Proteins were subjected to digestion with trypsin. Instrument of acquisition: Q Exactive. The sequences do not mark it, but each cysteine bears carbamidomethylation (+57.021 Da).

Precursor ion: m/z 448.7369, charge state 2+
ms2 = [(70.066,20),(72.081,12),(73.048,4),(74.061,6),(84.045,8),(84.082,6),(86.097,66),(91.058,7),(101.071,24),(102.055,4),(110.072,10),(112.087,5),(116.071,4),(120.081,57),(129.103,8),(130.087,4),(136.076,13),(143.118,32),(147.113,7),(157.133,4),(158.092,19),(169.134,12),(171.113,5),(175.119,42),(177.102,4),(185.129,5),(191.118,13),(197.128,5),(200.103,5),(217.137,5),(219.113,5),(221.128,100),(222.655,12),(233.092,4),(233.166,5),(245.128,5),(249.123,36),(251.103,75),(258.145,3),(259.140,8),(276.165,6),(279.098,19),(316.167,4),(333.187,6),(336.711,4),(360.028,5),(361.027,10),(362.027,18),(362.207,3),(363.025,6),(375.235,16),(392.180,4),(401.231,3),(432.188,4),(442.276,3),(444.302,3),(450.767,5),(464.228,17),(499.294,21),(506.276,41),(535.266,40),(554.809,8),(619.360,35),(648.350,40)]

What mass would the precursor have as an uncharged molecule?
895.459 Da. Working: subtract the proton mass 1.00728 from the m/z, then multiply by 2.

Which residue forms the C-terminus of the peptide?
Arginine (R).

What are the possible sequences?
{"TFLAMASR": "99%"}

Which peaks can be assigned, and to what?
y(1)+: 175.119
y(3)+: 333.187
y(4)+: 464.228
y(5)+: 535.266
y(6)+: 648.350
b(2)+: 249.123
b(3)+: 362.207
y(1)-NH3+: 158.092
y(2)-NH3+: 245.128
a(1)+: 74.061
a(2)+: 221.128
LA-CO internal: 157.133
LA internal: 185.129
LAM internal: 316.167
Imm-L/I: 86.097
Imm-R-NH3: 112.087
Imm-F: 120.081

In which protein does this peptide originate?
Succinate--CoA ligase [ADP-forming] subunit beta (sucC, Q0RRK0), residues 129 to 136.

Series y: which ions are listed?
y1, y3, y4, y5 and y6.

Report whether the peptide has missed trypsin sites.
It has none.

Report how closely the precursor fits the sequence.
The calculated m/z is 448.7366, so the error is +0.8 ppm.